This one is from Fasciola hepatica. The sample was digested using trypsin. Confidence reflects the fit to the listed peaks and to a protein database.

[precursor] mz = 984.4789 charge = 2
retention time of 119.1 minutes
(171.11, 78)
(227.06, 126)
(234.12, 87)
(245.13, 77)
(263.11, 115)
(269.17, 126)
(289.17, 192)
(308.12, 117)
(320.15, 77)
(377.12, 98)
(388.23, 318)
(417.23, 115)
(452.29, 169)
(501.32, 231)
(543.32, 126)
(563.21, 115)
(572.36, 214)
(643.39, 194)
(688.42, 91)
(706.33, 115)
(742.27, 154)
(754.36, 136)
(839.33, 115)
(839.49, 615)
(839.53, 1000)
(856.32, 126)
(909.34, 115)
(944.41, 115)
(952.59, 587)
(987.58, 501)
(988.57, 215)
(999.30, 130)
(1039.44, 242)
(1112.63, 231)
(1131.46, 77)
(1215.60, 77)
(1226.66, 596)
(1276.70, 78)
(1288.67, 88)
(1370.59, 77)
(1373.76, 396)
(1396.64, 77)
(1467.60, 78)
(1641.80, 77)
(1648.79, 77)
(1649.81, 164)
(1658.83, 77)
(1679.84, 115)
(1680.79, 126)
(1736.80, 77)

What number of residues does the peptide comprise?
It has 18 residues.

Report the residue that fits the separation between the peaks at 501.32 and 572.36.
Delta = 71.04; match: alanine (A) (residue mass 71.04).

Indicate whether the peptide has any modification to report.
Yes. Modification entry: carbamidomethylation on C5 and carbamidomethylation on C8.

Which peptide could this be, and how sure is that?
AFTDC(cam)FNC(cam)LPVAAIVGGR, 99%

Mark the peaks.
388.23 y4, 501.32 y5, 572.36 y6, 643.39 y7, 952.59 y10, 1112.63 y11, 1226.66 y12, 1373.76 y13, 1648.79 y15, 856.32 b7, 1736.80 b16

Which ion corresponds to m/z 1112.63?
m/z 1112.63 is assigned as y11, that is, the last 11 residues (CLPVAAIVGGR), charge 1+.

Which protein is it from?
Serine/threonine-protein phosphatase (D915_003395, A0A4E0RGG4), residues 173 to 190; the same sequence is also encoded elsewhere (other genes: 1).

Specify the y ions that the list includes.
y4, y5, y6, y7, y10, y11, y12, y13 and y15.

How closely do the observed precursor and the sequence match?
+2.0 ppm, based on a calculated m/z of 984.4769.